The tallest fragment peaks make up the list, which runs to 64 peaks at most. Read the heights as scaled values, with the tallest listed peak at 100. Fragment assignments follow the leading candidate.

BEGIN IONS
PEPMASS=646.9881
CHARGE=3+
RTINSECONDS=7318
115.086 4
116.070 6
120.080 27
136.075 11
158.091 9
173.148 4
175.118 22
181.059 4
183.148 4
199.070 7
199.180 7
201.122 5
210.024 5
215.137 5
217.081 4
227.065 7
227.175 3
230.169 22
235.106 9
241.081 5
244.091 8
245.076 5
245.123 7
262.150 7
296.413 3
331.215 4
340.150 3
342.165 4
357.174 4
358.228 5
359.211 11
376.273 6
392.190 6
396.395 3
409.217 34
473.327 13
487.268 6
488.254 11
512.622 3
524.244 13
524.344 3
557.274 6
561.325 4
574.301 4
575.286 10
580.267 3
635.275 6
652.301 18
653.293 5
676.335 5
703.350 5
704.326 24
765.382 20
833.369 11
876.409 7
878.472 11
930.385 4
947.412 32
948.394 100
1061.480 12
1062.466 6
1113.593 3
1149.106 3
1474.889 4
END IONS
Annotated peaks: 175.118 (y1), 262.150 (y2), 409.217 (y3), 524.244 (y4), 652.301 (y5), 765.382 (y6), 878.472 (y7), 359.211 (b1), 488.254 (b2), 575.286 (b3), 704.326 (b4), 833.369 (b5), 948.394 (b6), 1061.480 (b7), 158.091 (y1-NH3), 245.123 (y2-NH3), 392.190 (y3-NH3), 635.275 (y5-NH3), 557.274 (b3-H2O), 930.385 (b6-H2O), 331.215 (a1), 676.335 (a4), 199.070 (internal Q(+0.98)S-H2O), 199.180 (internal LL-CO), 217.081 (internal Q(+0.98)S), 227.065 (internal ED-H2O), 227.175 (internal LL), 235.106 (internal FS), 244.091 (internal QD), 245.076 (internal ED), 357.174 (internal LQD), 120.080 (F immonium), 230.169 (tag ion)
Possible identities: {"(+229.16)-Q(+0.98)Q(+0.98)SEEDLLLQDFSR": "high, 98%"}
Elemental formula: C80[13C]4H132N19[15N]O32 | Calculated mass: 1937.9421 Da | Mass error: +0.2 ppm | Intensity explained: 72% | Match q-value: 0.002 | Species: Homo sapiens | Neutral mass: 1937.942 Da | Residues the ladder does not order: none

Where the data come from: Species sampled: Homo sapiens. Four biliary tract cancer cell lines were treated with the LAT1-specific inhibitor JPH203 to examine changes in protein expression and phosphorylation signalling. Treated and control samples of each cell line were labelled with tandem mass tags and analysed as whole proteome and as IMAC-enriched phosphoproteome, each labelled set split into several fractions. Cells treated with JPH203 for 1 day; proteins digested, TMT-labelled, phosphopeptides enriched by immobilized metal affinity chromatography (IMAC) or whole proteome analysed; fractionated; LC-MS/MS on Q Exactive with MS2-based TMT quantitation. Sample details: strain: HuCCT1; material: biliary tract cancer cells; extract: whole proteome. The protein sample was treated with trypsin for digestion. These spectra were measured on Q Exactive.